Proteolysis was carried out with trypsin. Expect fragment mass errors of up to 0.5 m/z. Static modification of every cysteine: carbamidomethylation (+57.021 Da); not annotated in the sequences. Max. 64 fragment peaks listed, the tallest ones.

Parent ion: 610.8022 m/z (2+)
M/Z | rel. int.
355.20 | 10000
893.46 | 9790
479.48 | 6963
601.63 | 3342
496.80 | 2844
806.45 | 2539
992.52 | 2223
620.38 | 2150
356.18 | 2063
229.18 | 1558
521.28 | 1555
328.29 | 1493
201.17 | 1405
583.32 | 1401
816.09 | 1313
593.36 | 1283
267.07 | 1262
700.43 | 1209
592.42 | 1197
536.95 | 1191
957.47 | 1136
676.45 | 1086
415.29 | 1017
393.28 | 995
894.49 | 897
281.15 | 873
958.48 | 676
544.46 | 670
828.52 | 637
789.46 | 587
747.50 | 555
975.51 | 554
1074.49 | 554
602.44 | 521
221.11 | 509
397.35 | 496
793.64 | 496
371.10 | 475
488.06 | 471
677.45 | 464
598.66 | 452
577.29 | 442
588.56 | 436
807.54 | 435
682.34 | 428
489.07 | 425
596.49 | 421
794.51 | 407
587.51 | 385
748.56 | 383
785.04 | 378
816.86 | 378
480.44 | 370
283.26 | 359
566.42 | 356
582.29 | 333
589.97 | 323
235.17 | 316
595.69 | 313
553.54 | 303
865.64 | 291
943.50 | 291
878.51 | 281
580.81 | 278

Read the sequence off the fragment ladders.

For the precursor at m/z 610.8022 in charge state 2+, the neutral mass is 1219.590 Da.

y ions: C-terminus first, starting mass water plus a proton (19.018):
y? 393.28: +374.26 = a gap, not read here
y? 521.28: +128.00 = K/Q
y? 620.38: +99.10 = V
y? 806.45: +186.07 = W
y? 893.46: +87.01 = S
y? 992.52: +99.06 = V
Spacing between the final y ion and MH+: 228.08 = a gap consistent with D + L/I, or E + V, or M + P, or N + N

b ladder from the N-terminus, baseline proton = 1.007:
b2 229.18: +228.17 = a gap consistent with D + L/I, or E + V, or M + P, or N + N
b3 328.29: +99.11 = V
b4 415.29: +87.00 = S
b6 700.43: +285.14 = a gap consistent with E + R, or V + W
b7 828.52: +128.09 = K/Q
b8 943.50: +114.98 = D
b9 1074.49: +130.99 = M
Subtracting water and the last b ion from MH+: 128.10 = K/Q

Sequence with mass gaps: [228.17 Da]VSWV(K/Q)DM(K/Q).

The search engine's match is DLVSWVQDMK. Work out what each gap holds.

The gap of 228.17 is DL, calculated 228.111.
The peptide's calculated mass is 1219.591 Da.

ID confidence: secure, 99%
Ion assignments: 201.17 [a_2] | 229.18 [b_2] | 328.29 [b_3] | 393.28 [y_3] | 397.35 [b_4-H2O] | 415.29 [b_4] | 496.80 [y_8²⁺] | 521.28 [y_4] | 553.54 [y_9²⁺] | 583.32 [b_5-H2O] | 601.63 [precursor-H2O²⁺] | 620.38 [y_5] | 682.34 [b_6-H2O] | 700.43 [b_6] | 789.46 [y_6-NH3] | 806.45 [y_6] | 807.54 [y_6+i] | 828.52 [b_7] | 893.46 [y_7] | 894.49 [y_7+i] | 943.50 [b_8] | 975.51 [y_8-NH3] | 992.52 [y_8] | 1074.49 [b_9]